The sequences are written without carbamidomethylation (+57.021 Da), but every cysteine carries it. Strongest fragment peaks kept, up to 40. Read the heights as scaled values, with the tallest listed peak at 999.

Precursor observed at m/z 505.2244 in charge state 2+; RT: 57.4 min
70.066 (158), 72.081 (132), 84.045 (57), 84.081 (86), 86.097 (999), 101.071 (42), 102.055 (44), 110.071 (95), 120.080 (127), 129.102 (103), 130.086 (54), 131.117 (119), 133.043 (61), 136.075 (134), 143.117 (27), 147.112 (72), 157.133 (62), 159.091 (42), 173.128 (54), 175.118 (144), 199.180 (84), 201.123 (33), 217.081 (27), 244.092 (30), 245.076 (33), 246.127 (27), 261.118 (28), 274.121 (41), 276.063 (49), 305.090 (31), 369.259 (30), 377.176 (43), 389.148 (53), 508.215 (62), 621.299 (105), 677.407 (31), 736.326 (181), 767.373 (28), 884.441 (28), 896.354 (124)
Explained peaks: 175.118 = y1, 377.176 = y3, 508.215 = y4, 621.299 = y5, 736.326 = y6, 896.354 = y7, 274.121 = b2, 389.148 = b3, 246.127 = a2, 276.063 = int. CD, 86.097 = immonium L/I, 133.043 = immonium C(cam)
Proposed sequence: ICDLMSDR, secure, 99%
Modifications: only the fixed ones
Theoretical neutral mass: 1008.4369 Da
Matched intensity: 51%
Bonds covered: 6 of 7
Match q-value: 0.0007
Observed mass: 1008.434 Da
Order not shown by the fragments: S6-D7

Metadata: The sample was prepared from Mus musculus. Enzymatic digestion was performed using trypsin. Which instrument and fragmentation? Q Exactive Plus and HCD.